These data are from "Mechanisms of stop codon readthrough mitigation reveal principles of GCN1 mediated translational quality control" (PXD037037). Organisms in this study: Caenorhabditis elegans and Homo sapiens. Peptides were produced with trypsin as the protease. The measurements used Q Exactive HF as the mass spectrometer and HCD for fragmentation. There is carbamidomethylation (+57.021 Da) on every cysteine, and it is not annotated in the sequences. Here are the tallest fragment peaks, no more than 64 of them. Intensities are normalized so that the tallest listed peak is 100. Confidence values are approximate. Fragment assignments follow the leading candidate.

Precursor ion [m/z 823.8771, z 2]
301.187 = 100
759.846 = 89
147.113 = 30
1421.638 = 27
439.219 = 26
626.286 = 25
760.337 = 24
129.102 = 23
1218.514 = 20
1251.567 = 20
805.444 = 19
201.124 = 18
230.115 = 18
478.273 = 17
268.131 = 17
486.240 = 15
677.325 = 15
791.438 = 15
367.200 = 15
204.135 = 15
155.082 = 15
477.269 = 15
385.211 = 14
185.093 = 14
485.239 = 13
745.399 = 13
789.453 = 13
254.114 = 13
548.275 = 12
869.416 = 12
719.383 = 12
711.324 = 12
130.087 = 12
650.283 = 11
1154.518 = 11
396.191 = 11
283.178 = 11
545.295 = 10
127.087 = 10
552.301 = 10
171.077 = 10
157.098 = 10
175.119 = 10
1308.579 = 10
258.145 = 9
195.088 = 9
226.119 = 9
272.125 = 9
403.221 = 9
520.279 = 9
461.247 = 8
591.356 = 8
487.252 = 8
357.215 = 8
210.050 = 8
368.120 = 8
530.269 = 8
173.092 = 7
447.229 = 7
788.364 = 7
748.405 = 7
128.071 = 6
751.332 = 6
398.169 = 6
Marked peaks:
| m/z | ion |
|---|---|
| 127.087 | internal-GP-CO |
| 129.102 | y(1)-H2O |
| 130.087 | y(1)-NH3 |
| 147.113 | y(1) |
| 155.082 | internal-GP |
| 171.077 | internal-P[Oxidation]G |
| 204.135 | y(2) |
| 226.119 | b(3) |
| 268.131 | internal-GPP[Oxidation] |
| 283.178 | y(3)-H2O |
| 301.187 | y(3) |
| 396.191 | b(5) |
| 398.169 | internal-PNGE |
| 487.252 | y(5) |
| 626.286 | y(13) 2+ |
| 711.324 | y(15) 2+ |
| 751.332 | y(16)-NH3 2+ |
| 759.846 | y(16) 2+ |
| 760.337 | b(9)-H2O |
| 788.364 | y(17) 2+ |
| 869.416 | y(9) |
| 1154.518 | y(12) |
| 1251.567 | y(13) |
| 1308.579 | y(14) |
| 1421.638 | y(15) |
Interpretation: AGPP[Oxidation]GPP[Oxidation]GDNGPNGEPGK
P(correct): 75%
Alternatives: something unlisted (prob. 25%)
Precursor neutral mass: 1645.740 Da